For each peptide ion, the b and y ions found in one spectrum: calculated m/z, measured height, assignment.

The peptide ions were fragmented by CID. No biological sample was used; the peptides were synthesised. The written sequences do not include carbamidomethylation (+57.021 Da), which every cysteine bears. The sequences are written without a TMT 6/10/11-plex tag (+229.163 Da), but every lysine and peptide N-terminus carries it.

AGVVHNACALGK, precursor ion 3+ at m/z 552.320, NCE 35
358.229,1.0 = b2
389.228,3.0 = y5²⁺
433.297,85.0 = y2
439.756,100.0 = b7²⁺
457.297,12.0 = b3
481.768,1.0 = y7²⁺
519.771,34.0 = b8²⁺
555.290,59.0 = b9²⁺
556.366,40.0 = b4
599.832,1.0 = y9²⁺
611.832,30.0 = b10²⁺
617.418,41.0 = y4
640.343,11.0 = b11²⁺
693.424,17.0 = b5
777.449,38.0 = y5
807.467,2.0 = b6
848.486,18.0 = y6
878.505,3.0 = b7
962.529,6.0 = y7

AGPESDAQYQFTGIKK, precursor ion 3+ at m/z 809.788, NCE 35
301.207,12.0 = b1
358.229,8.0 = b2
367.270,6.0 = y2²⁺
376.276,34.0 = y1
423.812,9.0 = y3²⁺
452.323,13.0 = y4²⁺
455.282,1.0 = b3
502.847,20.0 = y5²⁺
576.381,24.0 = y6²⁺
584.324,26.0 = b4
640.411,17.0 = y7²⁺
671.356,12.0 = b5
721.942,34.0 = y8²⁺
733.534,34.0 = y2
786.383,100.0 = b6
821.490,53.0 = y10²⁺
846.618,9.0 = y3
857.420,17.0 = b7
879.004,5.0 = y11²⁺
903.639,44.0 = y4
922.520,31.0 = y12²⁺
985.479,45.0 = b8
987.041,13.0 = y13²⁺
1004.687,38.0 = y5
1026.544,37.0 = b15²⁺
1035.567,25.0 = y14²⁺
1064.078,41.0 = y15²⁺
1148.542,19.0 = b9
1151.755,27.0 = y6
1276.601,18.0 = b10
1279.814,8.0 = y7
1423.669,5.0 = b11
1442.877,8.0 = y8
1524.717,4.0 = b12
1570.936,2.0 = y9
1581.738,2.0 = b13
1641.973,1.0 = y10
1694.822,4.0 = b14

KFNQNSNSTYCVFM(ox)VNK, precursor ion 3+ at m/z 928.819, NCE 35
376.276,5.0 = y1
490.319,30.0 = y2
545.824,7.5 = b5²⁺
587.428,2.5 = b1
589.387,30.0 = y3
646.362,10.0 = b7²⁺
689.878,15.0 = b8²⁺
736.422,15.0 = y4
740.401,15.0 = b9²⁺
821.933,32.5 = b10²⁺
848.539,2.5 = b3
883.491,40.0 = y5
901.948,100.0 = b11²⁺
951.483,47.5 = b12²⁺
982.559,10.0 = y6
1025.017,50.0 = b13²⁺
1025.980,10.0 = y15²⁺
1090.641,5.0 = b5
1098.535,37.5 = b14²⁺
1099.514,15.0 = y16²⁺
1142.590,15.0 = y7
1148.069,40.0 = b15²⁺
1177.673,2.5 = b6
1205.090,5.0 = b16²⁺
1291.716,5.0 = b7
1305.653,12.5 = y8
1406.701,2.5 = y9
1479.796,5.0 = b9
1493.733,2.5 = y10
1642.859,5.0 = b10

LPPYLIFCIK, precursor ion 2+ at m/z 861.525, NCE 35
343.254,36.0 = b1
376.276,8.0 = y1
440.307,1.0 = b2
489.360,5.0 = y2
641.875,3.0 = y8²⁺
649.390,8.0 = y3
690.402,100.0 = y9²⁺
700.423,3.0 = b4
796.459,14.0 = y4
813.507,5.0 = b5
909.543,7.0 = y5
926.591,5.0 = b6
1022.627,5.0 = y6
1073.660,2.0 = b7
1185.690,2.0 = y7
1233.690,2.0 = b8
1282.743,5.0 = y8
1346.774,3.0 = b9
1379.796,74.0 = y9

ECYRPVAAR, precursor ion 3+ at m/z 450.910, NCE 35
175.119,15.0 = y1
246.156,6.0 = y2
257.161,9.0 = y5²⁺
317.193,11.0 = y3
335.211,3.0 = y6²⁺
359.213,14.0 = b1
416.262,14.0 = y4
419.708,70.0 = b4²⁺
468.234,3.0 = b5²⁺
496.758,19.0 = y8²⁺
513.314,100.0 = y5
517.768,10.0 = b6²⁺
519.243,34.0 = b2
553.287,46.0 = b7²⁺
588.805,53.0 = b8²⁺
682.307,14.0 = b3